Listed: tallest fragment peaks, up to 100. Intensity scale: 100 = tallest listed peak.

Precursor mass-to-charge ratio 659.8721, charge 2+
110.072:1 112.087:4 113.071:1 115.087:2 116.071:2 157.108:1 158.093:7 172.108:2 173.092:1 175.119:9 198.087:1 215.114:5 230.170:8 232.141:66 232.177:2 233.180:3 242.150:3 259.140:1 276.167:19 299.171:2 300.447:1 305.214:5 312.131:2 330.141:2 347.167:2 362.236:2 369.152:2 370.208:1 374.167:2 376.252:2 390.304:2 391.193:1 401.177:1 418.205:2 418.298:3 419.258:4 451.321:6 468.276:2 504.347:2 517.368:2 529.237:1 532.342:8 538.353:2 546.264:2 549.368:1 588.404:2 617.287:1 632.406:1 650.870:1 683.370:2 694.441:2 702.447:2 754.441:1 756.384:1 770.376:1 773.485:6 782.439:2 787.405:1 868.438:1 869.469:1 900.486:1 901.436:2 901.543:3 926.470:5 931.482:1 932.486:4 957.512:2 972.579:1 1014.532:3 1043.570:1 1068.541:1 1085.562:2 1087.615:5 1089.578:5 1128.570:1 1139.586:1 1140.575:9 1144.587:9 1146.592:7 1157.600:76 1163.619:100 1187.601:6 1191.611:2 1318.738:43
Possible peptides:
1. [TMTpro]-GGLQLQAN[Deamidated]GR (confidence 99%)
PTMs: a TMTpro tag on the N-terminus and deamidation on N8
Elemental formula: C49[13C]7H96N16[15N]2O18
Theoretical neutral mass: 1317.7326 Da
Intensity explained: 37%
Bond coverage: 8 of 9
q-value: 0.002
Source protein: Obscurin (OBSCN, Q5VST9)
Position in protein: 3925-3934
Neutral mass: 1317.730 Da
Order not shown by the fragments: Q4-L5
Peak identities: y1 at 175.119; y2 at 232.141; y3 at 347.167; y4 at 418.205; y5 at 546.264; y7 at 787.405; y8 at 900.486; y9 at 957.512; b1 at 362.236; b2 at 419.258; b3 at 532.342; b5 at 773.485; b6 at 901.543; b7 at 972.579; b8 at 1087.615; y1-H2O at 157.108; y1-NH3 at 158.093; y2-NH3 at 215.114; y3-NH3 at 330.141; y4-NH3 at 401.177; y5-NH3 at 529.237; y7-NH3 at 770.376; a3 at 504.347; parent-H2O++ at 650.870; parent at 1318.738; internal-GLQ at 299.171; internal-QLQ at 370.208; imm. R-NH3 at 112.087; tag ion at 305.214

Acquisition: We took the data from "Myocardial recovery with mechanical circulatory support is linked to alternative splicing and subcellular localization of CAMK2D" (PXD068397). The sample under study is from Homo sapiens. Cleaved with trypsin. Tandem mass spectra were obtained on Q Exactive HF-X. Charge deconvolution was applied to those fragments whose charge was readable.